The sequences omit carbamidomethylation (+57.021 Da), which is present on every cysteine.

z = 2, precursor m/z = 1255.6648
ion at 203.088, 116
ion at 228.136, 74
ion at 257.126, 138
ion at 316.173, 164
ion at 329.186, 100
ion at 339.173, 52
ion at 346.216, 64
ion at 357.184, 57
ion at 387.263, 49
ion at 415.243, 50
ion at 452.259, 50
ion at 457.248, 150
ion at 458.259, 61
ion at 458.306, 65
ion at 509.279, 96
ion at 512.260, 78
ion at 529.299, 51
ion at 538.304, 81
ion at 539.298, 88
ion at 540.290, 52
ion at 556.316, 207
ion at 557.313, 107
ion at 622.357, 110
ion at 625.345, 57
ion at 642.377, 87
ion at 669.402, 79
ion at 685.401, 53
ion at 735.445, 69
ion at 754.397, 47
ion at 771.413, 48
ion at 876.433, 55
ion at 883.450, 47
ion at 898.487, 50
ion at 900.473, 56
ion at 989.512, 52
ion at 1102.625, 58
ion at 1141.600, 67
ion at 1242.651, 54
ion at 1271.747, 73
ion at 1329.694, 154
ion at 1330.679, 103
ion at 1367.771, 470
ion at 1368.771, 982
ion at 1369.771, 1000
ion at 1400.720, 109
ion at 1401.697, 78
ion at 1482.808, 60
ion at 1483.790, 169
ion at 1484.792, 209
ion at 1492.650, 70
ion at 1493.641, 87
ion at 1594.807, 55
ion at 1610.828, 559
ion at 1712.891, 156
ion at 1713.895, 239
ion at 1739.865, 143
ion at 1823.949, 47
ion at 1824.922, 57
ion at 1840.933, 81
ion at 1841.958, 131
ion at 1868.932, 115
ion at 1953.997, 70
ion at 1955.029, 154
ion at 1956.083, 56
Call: AMLVNLEEPLASTYQDILYQAK
Probability correct: 99%
Mods: none
Monoisotopic mass: 2509.2774 Da
Precursor error: +15.0 ppm
Explained intensity: 26%
Backbone bonds with an ion: 14 of 21
Source protein: Ras GTPase-activating-like protein IQGAP1 (IQGAP1, P46940)
Stretches of unproven order: A1-M2, N5-L6, P9-L10, Y14-D16, Q20-K22
Ion assignments: 346.216 (y3), 509.279 (y4), 622.357 (y5), 735.445 (y6), 1141.600 (y9), 1242.651 (y10), 1329.694 (y11), 1400.720 (y12), 1610.828 (y14), 1868.932 (y16), 203.088 (b2), 316.173 (b3), 415.243 (b4), 642.377 (b6), 771.413 (b7), 900.473 (b8), 329.186 (y3-NH3), 512.260 (b5-NH3), 625.345 (b6-NH3), 754.397 (b7-NH3)

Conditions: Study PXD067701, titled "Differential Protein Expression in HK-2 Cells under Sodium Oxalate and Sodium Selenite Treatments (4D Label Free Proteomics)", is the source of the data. The sample material stems from Homo sapiens. Digestion of the proteins employed trypsin. The instrument was Q Exactive, and the fragmentation method was HCD.